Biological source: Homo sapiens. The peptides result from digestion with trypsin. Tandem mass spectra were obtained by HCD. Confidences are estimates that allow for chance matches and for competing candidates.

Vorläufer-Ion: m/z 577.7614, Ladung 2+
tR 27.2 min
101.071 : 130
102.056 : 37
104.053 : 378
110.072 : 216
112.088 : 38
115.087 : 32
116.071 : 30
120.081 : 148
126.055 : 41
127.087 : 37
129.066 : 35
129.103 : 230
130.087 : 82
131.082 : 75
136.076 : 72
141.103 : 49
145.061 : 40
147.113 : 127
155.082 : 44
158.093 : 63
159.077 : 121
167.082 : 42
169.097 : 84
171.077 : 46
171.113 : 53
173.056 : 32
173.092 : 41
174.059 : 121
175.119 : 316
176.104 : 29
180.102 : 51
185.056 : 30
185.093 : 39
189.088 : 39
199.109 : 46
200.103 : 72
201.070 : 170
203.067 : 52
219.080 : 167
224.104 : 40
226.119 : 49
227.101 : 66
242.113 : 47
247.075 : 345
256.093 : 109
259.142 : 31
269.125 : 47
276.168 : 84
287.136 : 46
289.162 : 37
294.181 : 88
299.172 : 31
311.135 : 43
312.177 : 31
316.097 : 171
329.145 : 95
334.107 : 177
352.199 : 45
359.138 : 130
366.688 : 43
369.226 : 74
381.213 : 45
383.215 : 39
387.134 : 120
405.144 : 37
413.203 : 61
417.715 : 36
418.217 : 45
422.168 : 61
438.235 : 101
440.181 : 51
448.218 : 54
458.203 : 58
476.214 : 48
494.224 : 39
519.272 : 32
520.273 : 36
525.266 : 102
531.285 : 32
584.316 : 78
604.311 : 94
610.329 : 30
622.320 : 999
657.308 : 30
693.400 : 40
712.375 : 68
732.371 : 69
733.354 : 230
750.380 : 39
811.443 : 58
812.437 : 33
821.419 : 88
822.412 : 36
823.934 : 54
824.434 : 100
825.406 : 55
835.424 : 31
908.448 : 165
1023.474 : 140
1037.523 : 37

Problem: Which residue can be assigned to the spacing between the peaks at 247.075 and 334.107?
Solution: Here the gap is 87.032, a match for serine (S) with its residue mass of 87.032.

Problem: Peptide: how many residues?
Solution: Its length is 11 residues.

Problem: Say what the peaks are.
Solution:
m/z 622.320: y6
m/z 104.053: immonium M
m/z 247.075: b2
m/z 733.354: y7-NH3
m/z 129.103: y1-H2O
m/z 334.107: b3
m/z 316.097: b3-H2O
m/z 219.080: a2
m/z 908.448: y9
m/z 120.081: immonium F
m/z 1023.474: y10
m/z 101.071: immonium Q
m/z 147.113: y1
m/z 159.077: SA internal
m/z 387.134: b4-H2O
m/z 525.266: y5
m/z 438.235: y4
m/z 329.145: PSGS internal
m/z 604.311: y6-H2O
m/z 294.181: y2
m/z 821.419: y8
m/z 130.087: y1-NH3
m/z 131.082: SA-CO internal
m/z 200.103: AQ internal
m/z 732.371: y7-H2O
m/z 203.067: DS internal
m/z 226.119: QP internal
m/z 476.214: PSGSF internal
m/z 242.113: PSG internal
m/z 269.125: SAQ-H2O internal
m/z 287.136: SAQ internal
m/z 381.213: y3
m/z 366.688: y7-H2O++
m/z 167.082: PS-H2O internal
m/z 224.104: PSG-H2O internal
m/z 145.061: SG internal
m/z 185.093: PS internal
m/z 750.380: y7
m/z 405.144: b4
m/z 185.056: DS-H2O internal

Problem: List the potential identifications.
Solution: MDSAQPSGSFK - 99%